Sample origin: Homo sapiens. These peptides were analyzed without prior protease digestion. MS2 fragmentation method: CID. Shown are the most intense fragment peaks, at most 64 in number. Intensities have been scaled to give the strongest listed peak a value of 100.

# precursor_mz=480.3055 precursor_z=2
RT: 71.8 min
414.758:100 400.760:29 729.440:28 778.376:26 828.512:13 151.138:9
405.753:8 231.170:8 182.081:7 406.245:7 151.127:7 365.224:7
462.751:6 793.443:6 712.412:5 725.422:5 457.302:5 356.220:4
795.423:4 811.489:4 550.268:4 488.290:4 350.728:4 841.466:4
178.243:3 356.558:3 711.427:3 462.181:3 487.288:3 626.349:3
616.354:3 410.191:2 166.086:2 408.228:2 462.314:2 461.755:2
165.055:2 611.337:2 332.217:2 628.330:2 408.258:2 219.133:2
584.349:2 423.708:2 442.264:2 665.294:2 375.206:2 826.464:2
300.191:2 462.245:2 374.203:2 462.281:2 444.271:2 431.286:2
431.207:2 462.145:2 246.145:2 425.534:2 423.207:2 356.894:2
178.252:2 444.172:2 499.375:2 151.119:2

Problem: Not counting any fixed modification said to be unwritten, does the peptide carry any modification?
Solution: No modifications to list.

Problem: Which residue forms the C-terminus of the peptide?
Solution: The residue is leucine or isoleucine (L/I).

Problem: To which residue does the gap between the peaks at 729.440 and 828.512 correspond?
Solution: Delta = 99.072; match: valine (V) (residue mass 99.068).

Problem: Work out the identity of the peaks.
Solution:
m/z 231.17: y2
m/z 462.28: b4
m/z 616.35: b6
m/z 729.44: b7
m/z 828.51: b8
m/z 414.76: b8²⁺
m/z 444.27: b4-H2O
m/z 711.43: b7-H2O
m/z 712.41: b7-NH3
m/z 356.22: b7-H2O²⁺
m/z 811.49: b8-NH3
m/z 405.75: b8-H2O²⁺
m/z 406.25: b8-NH3²⁺

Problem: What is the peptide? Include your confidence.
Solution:
1) VHKPGPIVL (95%)